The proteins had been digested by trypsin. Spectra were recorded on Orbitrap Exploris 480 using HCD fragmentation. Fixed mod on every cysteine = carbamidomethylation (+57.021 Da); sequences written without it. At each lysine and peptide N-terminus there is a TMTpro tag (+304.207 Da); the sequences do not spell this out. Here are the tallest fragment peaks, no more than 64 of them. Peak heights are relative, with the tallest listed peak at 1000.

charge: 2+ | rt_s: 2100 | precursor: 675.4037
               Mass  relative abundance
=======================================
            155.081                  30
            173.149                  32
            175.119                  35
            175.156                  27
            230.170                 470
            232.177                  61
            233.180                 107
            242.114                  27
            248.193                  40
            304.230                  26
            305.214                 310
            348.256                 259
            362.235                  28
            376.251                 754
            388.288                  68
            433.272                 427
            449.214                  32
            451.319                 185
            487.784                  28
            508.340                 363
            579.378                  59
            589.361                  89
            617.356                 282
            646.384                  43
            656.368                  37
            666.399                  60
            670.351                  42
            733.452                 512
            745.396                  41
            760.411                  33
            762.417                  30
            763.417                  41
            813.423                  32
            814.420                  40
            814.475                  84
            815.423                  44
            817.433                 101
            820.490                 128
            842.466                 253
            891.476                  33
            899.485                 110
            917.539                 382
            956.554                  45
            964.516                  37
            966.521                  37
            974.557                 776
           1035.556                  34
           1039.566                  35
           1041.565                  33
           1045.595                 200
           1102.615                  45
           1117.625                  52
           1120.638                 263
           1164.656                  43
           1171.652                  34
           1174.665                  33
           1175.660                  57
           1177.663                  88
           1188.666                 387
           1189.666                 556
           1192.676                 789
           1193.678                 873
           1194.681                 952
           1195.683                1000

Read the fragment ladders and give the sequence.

Precursor at m/z 675.4037 and 2+, hence neutral mass 1348.793 Da.

y series read C-terminus first; origin at water plus a proton (19.018):
y1 451.319: +432.301 = K(+304.21)
y2 508.340: +57.021 = G
y3 579.378: +71.038 = A
y5 733.452: +154.074 = tentatively G + P, order unknown
y6 820.490: +87.038 = S
y7 917.539: +97.049 = P
y8 974.557: +57.018 = G
What remains between the final y ion and the whole peptide (MH+)? 375.24 = A with the terminal +304.21

Reading from the N-terminal end, the b series starts at a proton (1.007):
b1 376.251: +375.244 = A with the terminal +304.21
b2 433.272: +57.021 = G
b4 617.356: +184.084 = tentatively P + S, order unknown
b? 842.466: +225.110 = tentatively P + Q, order unknown
b? 899.485: +57.019 = G
From the end of the b ladder to the whole peptide (MH+, less water): 432.30 = K(+304.21)

That gives AGPS(154.074 Da)AGK; these steps do not settle the rest.

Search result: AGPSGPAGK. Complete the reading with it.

The gap of 154.074 is GP, calculated 154.074.
The peptide's calculated mass is 1348.796 Da.

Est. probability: 99%
Marked peaks: 451.319 (y1+), 508.340 (y2+), 579.378 (y3+), 733.452 (y5+), 820.490 (y6+), 917.539 (y7+), 974.557 (y8+), 487.784 (y8++), 376.251 (b1+), 433.272 (b2+), 617.356 (b4+), 842.466 (b7+), 899.485 (b8+), 956.554 (y8-H2O+), 656.368 (b5-H2O+), 348.256 (a1+), 589.361 (a4+), 814.475 (a7+), 666.399 (prec-H2O++), 242.114 (GPS internal), 305.214 (whole tag)